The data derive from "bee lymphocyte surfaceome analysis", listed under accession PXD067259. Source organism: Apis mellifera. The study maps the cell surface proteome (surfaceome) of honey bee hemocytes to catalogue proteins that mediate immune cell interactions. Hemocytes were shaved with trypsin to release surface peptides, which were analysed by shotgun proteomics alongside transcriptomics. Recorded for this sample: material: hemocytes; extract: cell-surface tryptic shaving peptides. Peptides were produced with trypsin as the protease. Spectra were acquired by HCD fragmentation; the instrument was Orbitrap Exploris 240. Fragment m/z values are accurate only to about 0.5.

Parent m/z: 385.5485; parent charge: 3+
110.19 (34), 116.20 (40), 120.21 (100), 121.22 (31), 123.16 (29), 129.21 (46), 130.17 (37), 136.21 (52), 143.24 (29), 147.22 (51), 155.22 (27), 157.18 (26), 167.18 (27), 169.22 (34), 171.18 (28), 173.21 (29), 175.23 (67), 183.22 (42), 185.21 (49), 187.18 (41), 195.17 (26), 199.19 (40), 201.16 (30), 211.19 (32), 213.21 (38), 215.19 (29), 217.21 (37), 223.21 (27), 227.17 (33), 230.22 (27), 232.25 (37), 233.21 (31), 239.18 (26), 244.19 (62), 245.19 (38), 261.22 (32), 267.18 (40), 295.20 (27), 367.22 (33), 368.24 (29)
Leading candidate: no reliable match
Neutral mass: 1153.624 Da